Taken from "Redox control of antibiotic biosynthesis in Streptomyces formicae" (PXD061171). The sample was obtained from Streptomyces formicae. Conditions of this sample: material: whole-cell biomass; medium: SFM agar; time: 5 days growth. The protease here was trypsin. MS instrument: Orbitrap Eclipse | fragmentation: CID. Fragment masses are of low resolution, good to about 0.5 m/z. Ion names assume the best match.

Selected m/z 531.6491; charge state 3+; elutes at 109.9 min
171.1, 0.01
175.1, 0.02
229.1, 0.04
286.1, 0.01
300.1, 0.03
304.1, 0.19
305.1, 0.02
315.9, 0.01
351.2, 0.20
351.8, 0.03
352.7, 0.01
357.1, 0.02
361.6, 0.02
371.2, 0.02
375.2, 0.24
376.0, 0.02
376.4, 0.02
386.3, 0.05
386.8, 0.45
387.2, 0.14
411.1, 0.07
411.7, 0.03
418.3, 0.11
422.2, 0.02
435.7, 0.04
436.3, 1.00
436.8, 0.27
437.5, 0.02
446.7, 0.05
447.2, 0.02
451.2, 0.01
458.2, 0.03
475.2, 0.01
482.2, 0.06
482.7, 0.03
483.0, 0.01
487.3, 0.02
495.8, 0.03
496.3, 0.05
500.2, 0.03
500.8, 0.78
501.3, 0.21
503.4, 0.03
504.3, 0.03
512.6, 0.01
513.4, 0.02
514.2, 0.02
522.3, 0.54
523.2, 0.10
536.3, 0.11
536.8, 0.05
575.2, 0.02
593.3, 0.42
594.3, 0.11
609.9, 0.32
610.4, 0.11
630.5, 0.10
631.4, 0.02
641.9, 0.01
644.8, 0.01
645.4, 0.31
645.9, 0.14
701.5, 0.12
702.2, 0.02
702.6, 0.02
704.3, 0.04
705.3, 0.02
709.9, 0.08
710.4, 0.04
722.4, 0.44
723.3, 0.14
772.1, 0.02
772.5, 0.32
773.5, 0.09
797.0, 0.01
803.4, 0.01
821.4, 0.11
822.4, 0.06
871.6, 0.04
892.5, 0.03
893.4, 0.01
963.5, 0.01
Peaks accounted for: 175.1 -> y_1, 304.1 -> y_2, 351.2 -> b_4++, 357.1 -> y_3-H2O, 375.2 -> y_3, 376.0 -> y_3 13C, 386.8 -> b_5++, 411.1 -> y_7++, 418.3 -> b_1, 436.3 -> b_6++, 446.7 -> y_8++, 482.2 -> y_9++, 500.8 -> b_7++, 503.4 -> a_2, 504.3 -> y_4-H2O, 513.4 -> b_2-H2O, 522.3 -> y_4, 523.2 -> y_4 13C, 536.3 -> b_8++, 593.3 -> y_5, 594.3 -> y_5 13C, 609.9 -> b_9++, 630.5 -> b_3, 631.4 -> b_3 13C, 645.4 -> b_10++, 701.5 -> b_4, 704.3 -> y_6-H2O, 705.3 -> y_6-H2O 13C, 709.9 -> b_11++, 722.4 -> y_6, 723.3 -> y_6 13C, 772.5 -> b_5, 773.5 -> b_5 13C, 821.4 -> y_7, 822.4 -> y_7 13C, 871.6 -> b_6, 892.5 -> y_8, 893.4 -> y_8 13C, 963.5 -> y_9
Putative IDs:
1. [TMTpro]-LLVAAVEAFAER (prob. 99%)
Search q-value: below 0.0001
Neutral mass: 1591.925 Da